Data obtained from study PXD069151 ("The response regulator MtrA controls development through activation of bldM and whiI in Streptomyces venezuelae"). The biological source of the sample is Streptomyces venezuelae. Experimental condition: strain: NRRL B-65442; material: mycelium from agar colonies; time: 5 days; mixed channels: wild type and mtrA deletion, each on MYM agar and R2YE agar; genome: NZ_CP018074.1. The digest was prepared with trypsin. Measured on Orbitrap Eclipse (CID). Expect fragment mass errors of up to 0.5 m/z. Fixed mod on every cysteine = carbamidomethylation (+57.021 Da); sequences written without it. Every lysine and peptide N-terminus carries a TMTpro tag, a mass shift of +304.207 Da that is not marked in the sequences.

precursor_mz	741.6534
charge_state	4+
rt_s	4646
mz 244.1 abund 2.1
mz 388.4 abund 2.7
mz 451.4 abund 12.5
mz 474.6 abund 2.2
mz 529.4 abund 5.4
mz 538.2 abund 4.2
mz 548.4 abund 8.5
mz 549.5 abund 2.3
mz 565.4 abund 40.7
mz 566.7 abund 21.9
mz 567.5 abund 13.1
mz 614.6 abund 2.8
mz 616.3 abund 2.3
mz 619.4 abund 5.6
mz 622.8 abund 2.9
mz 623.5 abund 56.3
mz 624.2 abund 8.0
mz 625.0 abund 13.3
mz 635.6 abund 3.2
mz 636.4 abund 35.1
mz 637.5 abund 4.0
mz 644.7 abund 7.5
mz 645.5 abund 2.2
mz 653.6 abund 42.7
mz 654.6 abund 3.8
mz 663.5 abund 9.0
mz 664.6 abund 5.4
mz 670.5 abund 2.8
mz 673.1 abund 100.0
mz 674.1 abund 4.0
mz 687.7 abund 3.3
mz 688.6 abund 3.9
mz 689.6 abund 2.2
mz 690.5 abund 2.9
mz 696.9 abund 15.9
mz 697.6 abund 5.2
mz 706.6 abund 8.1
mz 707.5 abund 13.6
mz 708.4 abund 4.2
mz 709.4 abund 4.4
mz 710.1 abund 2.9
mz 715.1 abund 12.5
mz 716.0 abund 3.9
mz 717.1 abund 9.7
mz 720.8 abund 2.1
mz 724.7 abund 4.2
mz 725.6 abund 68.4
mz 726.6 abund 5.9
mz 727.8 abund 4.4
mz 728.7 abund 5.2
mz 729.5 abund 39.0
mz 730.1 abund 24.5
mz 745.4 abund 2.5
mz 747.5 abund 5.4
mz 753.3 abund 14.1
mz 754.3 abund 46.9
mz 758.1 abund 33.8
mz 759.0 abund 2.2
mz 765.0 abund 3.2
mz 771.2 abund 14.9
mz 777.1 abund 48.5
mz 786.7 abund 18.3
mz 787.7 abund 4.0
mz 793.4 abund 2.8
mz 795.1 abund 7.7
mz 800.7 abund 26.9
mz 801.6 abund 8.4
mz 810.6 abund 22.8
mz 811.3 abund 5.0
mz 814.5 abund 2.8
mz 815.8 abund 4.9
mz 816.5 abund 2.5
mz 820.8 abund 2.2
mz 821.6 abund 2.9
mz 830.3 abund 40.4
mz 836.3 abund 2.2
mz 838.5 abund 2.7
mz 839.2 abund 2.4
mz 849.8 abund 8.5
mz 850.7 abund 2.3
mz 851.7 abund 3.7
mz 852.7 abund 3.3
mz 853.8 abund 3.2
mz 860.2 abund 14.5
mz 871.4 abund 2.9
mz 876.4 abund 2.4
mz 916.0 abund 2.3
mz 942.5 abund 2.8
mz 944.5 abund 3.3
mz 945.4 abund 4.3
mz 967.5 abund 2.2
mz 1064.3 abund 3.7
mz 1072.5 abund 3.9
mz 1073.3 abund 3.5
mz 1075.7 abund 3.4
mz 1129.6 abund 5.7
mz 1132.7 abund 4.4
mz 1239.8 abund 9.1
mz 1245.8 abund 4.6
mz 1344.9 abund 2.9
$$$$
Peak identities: 451.4 (y1), 565.4 (y2), 636.4 (y3), 707.5 (y4), 625.0 (y9 2+), 653.6 (y10 2+), 696.9 (y11 2+), 725.6 (y12 2+), 754.3 (y13 2+), 810.6 (y14 2+), 860.2 (y15 2+), 548.4 (b3), 663.5 (b4), 1075.7 (b8), 1132.7 (b9), 1245.8 (b10), 623.5 (b10 2+), 673.1 (b11 2+), 729.5 (b12 2+), 758.1 (b13 2+), 786.7 (b14 2+), 830.3 (b15 2+), 849.8 (b16-H2O 2+), 549.5 (b3 M+1), 637.5 (y3 M+1), 708.4 (y4 M+1)
Putative IDs:
  TAADPDSLGIVIGGSGNGEQIAANK	high, 99%
Modified residues: only the fixed ones
Molecular formula: C114[13C]14H213N31[15N]4O44
Calculated mass: 2962.5857 Da
Precursor mass error: -0.4 ppm
Cleavages seen: 15 of 24
Measured neutral mass: 2962.584 Da
Order taken from the database: T1-A3, P5-L8, N17-I21